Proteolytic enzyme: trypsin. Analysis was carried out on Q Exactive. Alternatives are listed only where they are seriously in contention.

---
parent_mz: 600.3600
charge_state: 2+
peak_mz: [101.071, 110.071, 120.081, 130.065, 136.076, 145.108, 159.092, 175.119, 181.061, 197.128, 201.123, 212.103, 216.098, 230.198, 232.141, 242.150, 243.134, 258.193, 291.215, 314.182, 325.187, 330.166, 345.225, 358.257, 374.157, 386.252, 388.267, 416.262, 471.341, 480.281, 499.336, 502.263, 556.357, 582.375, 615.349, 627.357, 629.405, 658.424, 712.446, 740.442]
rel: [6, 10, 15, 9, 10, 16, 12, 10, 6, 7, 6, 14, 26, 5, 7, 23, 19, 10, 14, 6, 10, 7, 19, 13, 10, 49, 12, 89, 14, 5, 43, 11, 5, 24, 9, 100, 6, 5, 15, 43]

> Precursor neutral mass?
In daltons, 1198.705, from (m/z − 1.00728) × 2.

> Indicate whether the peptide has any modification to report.
Yes. What should be reported: an iTRAQ 4-plex tag on the N-terminus.

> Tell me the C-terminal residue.
Leucine or isoleucine, symbol L/I.

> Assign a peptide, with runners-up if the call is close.
[+144.1021]-SLAPNILSQL
Confidence: almost certain

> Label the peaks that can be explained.
627.36,b5
416.26,b3
740.44,b6
216.10,int SQ
242.15,y2-H2O
243.13,y2-NH3
345.23,b2
145.11,whole tag
712.45,a6
212.10,int PN
388.27,a3
325.19,int PNI
330.17,y3-NH3
232.14,b1
201.12,int LS
101.07,imm Q

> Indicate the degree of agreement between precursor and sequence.
That is an error of +0.9 ppm, since the calculated m/z is 600.3594.